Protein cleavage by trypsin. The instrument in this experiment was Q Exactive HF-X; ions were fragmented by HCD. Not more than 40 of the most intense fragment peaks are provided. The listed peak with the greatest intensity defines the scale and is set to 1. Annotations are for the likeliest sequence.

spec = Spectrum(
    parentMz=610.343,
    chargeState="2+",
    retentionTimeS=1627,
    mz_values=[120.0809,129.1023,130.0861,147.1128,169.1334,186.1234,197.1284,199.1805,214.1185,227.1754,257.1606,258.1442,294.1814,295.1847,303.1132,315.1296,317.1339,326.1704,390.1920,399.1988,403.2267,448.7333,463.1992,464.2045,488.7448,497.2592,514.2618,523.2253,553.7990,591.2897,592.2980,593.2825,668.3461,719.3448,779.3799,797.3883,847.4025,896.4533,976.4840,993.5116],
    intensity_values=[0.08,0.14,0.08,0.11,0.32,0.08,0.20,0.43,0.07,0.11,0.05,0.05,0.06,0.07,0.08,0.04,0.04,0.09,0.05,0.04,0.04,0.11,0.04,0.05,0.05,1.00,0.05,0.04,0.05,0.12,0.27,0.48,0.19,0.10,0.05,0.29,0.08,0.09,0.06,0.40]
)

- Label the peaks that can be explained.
  147.1128: y1
403.2267: y3
668.3461: y5
797.3883: y6
399.1988: y6 2+
896.4533: y7
448.7333: y7 2+
993.5116: y8
497.2592: y8 2+
553.7990: y9 2+
227.1754: b2
129.1023: y1-H2O
130.0861: y1-NH3
257.1606: y2-H2O
258.1442: y2-NH3
514.2618: y4-NH3
779.3799: y6-H2O
390.1920: y6-H2O 2+
976.4840: y8-NH3
488.7448: y8-NH3 2+
199.1805: a2
169.1334: int(PV-CO)
197.1284: int(PV)
326.1704: int(PVE)
523.2253: int(EHQQ)
591.2897: int(PVEHQ)
719.3448: int(PVEHQQ)

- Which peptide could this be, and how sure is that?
  LLPVEHQQQK, very strong, 99%

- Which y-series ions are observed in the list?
  y1, y3, y5, y6, y7, y8 and y9.

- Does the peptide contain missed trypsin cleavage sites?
  None present.

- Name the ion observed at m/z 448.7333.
  The peak at m/z 448.7333 is the ion y7 2+, which here means the last 7 residues (VEHQQQK), charge 2+.